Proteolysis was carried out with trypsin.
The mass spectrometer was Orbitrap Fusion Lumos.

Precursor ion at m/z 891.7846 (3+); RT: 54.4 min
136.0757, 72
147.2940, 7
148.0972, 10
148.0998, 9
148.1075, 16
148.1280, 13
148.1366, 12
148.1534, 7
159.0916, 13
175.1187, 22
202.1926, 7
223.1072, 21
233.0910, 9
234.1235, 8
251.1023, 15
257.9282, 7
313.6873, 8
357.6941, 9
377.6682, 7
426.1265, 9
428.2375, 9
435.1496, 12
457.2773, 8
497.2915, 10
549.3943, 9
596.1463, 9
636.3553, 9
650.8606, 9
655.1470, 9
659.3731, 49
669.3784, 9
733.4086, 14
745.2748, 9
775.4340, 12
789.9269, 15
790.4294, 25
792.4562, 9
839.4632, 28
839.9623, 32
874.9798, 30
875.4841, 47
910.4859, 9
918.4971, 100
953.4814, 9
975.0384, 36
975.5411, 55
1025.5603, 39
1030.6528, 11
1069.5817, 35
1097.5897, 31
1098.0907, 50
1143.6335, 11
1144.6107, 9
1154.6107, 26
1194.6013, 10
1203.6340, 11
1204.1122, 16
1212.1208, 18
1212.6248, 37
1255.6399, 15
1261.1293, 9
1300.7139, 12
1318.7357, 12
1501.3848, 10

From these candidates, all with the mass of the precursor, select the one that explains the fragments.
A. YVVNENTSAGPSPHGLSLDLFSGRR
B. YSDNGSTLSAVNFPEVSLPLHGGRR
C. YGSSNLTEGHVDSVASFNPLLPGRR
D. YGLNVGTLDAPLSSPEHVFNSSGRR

It is B, YSDNGSTLSAVNFPEVSLPLHGGRR. Compare the matched b and y ions: 2 for A, 14 for B, 2 for C and 2 for D.

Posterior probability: 99%
Fragment ions:
918.4971	y17^2+
136.0757	Y immonium
975.5411	y9-NH3
1098.0907	y21^2+ 13C
659.3731	y12^2+
875.4841	y16^2+ 13C
1025.5603	y19^2+
1212.6248	y23^2+ 13C
975.0384	y18^2+
839.9623	y15^2+ 13C
1097.5897	y21^2+
874.9798	y16^2+
839.4632	y15^2+
1154.6107	y22^2+
790.4294	y14^2+ 13C
175.1187	y1
223.1072	a2
1212.1208	y23^2+
789.9269	y14^2+
1255.6399	y24^2+
251.1023	b2
775.4340	y7-NH3
1300.7139	y12-NH3
428.2375	y4-NH3
792.4562	y7
650.8606	y12-NH3^2+
233.0910	b2-H2O